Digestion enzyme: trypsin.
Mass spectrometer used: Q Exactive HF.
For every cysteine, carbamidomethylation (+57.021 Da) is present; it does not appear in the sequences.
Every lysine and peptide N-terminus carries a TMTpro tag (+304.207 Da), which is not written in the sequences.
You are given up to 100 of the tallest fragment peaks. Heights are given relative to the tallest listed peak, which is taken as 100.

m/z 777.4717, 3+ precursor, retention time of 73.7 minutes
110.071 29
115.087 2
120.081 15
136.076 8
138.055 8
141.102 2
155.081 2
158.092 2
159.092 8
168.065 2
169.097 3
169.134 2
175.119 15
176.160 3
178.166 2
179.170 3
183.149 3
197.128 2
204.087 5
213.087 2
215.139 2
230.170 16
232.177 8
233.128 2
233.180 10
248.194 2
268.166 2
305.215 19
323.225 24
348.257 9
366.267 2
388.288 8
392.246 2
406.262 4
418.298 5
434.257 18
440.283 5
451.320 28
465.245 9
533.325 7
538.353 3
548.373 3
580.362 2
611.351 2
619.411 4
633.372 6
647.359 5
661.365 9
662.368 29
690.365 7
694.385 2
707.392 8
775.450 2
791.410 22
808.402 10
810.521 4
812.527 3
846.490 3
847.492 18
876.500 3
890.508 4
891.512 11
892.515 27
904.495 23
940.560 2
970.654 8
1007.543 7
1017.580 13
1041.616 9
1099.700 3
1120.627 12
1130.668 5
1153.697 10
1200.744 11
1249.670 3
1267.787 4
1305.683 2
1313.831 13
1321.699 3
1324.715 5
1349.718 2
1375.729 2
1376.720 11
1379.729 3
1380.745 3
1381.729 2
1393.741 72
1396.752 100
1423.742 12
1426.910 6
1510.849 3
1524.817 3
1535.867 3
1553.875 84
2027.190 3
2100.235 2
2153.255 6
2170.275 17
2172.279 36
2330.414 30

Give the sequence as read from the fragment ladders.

The neutral mass is 2329.393 Da for the 3+ precursor at m/z 777.4717.

For the y series, read from the C-terminus and start from water plus a proton (19.018):
y1 451.320: +432.302 = K(+304.21)
y3 970.654: +519.334 = tentatively K(+304.21) + S, order unknown
y4 1099.700: +129.046 = E
y5 1200.744: +101.044 = T
y6 1313.831: +113.087 = L/I
y7 1426.910: +113.079 = L/I
Step from the final y ion to the whole peptide (MH+): 903.49 = residues not identified by this step

b ions, from the N-terminus, starting at a proton (1.007):
b1 434.257: +433.250 = E with the terminal +304.21
b2 533.325: +99.068 = V
b3 662.368: +129.043 = E
b4 791.410: +129.042 = E
b5 904.495: +113.085 = L/I
b6 1017.580: +113.085 = L/I
b7 1130.668: +113.088 = L/I

The steps fix EVEELLLTE[519.334 Da]K, where a mass stands for residues that they leave open. L = Leu or Ile.

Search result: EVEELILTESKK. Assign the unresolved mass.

- SK(+304.21): calculated 519.334, observed 519.334
Total: 2329.393 Da calculated, 2329.393 Da from the precursor.

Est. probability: 99%
Labelled peaks: 451.32 -> y1, 970.65 -> y3, 1099.70 -> y4, 1200.74 -> y5, 1313.83 -> y6, 1426.91 -> y7, 434.26 -> b1, 533.33 -> b2, 662.37 -> b3, 791.41 -> b4, 904.50 -> b5, 1017.58 -> b6, 1130.67 -> b7, 406.26 -> a1, 876.50 -> a5, 2330.41 -> prec, 305.22 -> intact tag